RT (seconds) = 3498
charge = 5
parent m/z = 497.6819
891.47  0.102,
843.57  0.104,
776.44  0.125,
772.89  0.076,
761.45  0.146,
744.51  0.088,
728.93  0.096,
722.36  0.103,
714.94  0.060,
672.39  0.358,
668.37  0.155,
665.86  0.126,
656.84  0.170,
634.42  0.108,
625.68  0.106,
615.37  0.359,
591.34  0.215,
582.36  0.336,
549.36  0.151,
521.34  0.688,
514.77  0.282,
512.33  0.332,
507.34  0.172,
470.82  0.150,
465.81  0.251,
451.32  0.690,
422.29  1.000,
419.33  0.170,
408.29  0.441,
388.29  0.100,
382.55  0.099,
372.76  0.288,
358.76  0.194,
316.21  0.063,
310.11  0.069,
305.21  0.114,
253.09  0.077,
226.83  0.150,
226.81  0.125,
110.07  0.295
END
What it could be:
1) [+304.2071]-RVALVPTMGNLHDGHMK[+304.2071], very strong, 99%
PTMs: a TMTpro tag on the N-terminus and a TMTpro tag on K17; Chemical formula: C96[13C]14H184N28[15N]4O28S2; Calculated monoisotopic mass: 2483.3750 Da; Error: -0.8 ppm; Share of listed intensity explained: 68%; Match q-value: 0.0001; Measured neutral mass: 2483.373 Da; Stretches of unproven order: R1-A3, G14-H15
Peaks accounted for: 110.07 = imm H; 253.09 = int(HD); 305.21 = intact tag; 310.11 = int(HDG); 316.21 = b3++; 372.76 = b4++; 422.29 = b5++; 451.32 = y1+; 470.82 = b6++; 512.33 = b7-H2O++; 514.77 = y6++; 521.34 = b7++; 582.36 = y2+; 615.37 = b9++; 656.84 = y9++; 672.39 = b10++; 722.36 = y10++; 728.93 = b11++; 744.51 = b4+; 772.89 = y11++; 776.44 = y4+; 843.57 = b5+; 891.47 = y5+

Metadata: Protease used: trypsin. Data were collected on Orbitrap Fusion Lumos.